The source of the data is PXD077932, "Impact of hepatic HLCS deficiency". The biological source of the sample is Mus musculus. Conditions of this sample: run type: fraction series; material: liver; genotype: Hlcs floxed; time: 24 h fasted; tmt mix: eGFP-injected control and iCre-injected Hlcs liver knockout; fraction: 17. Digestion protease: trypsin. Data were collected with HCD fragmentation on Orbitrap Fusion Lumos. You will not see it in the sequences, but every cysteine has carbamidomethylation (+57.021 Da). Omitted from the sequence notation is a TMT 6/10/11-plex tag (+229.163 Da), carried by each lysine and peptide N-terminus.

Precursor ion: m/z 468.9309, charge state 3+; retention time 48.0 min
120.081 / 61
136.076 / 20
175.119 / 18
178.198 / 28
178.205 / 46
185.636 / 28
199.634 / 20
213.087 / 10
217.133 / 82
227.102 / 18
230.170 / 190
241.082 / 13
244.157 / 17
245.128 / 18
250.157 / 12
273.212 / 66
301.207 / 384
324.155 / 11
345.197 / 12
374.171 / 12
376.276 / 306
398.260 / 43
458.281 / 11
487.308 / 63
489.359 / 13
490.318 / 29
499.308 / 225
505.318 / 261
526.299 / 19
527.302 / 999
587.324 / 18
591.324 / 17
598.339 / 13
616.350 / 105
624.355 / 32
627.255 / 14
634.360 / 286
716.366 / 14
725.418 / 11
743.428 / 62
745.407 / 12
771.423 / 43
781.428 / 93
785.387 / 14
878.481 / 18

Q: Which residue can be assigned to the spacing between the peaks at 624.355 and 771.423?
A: For a gap of 147.068, the match is phenylalanine (F), with residue mass 147.068.

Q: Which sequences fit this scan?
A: APEPFEEK (0.99)

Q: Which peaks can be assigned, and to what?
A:
120.081 immonium F
217.133 int. PF-28
227.102 int. PE
230.170 tag ion
244.157 y2-18^2
245.128 int. PF
273.212 a1
301.207 b1
324.155 int. PEP
374.171 int. EPF
376.276 y1
398.260 b2
487.308 y2-18
499.308 a3
505.318 y2
527.302 b3
616.350 y3-18
624.355 b4
634.360 y3
743.428 a5
771.423 b5
781.428 y4
878.481 y5